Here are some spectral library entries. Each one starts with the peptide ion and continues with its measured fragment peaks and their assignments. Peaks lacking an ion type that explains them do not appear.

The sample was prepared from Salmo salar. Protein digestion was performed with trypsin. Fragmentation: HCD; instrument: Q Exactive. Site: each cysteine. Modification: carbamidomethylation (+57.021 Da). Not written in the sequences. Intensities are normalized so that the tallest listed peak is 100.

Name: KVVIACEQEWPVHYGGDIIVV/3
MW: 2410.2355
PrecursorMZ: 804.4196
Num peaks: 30
110.072 19 immonium H
118.086 17 y1
133.043 6 immonium C(cam)
136.076 39 immonium Y
155.117 6 b3-H2O²⁺
157.134 11 int(IA-CO)
159.092 19 immonium W
185.128 6 int(IA)
185.165 11 int(VI-CO)
199.145 7 y2-H2O
200.175 4 a2
211.145 4 b2-NH3
213.159 14 int(VI)
217.154 100 y2
227.175 4 int(II)
228.171 4 b2
232.074 5 int(AC)
309.228 8 b3-H2O
327.240 10 b3
412.329 6 a4
440.322 14 b4
511.361 10 b5
788.902 9 b13²⁺
800.434 4 b7
898.940 5 b15²⁺
984.967 70 b17²⁺
1041.512 31 b18²⁺
1057.537 11 b9
1098.042 8 b19²⁺
1243.619 17 b10
Estimated probability: 99%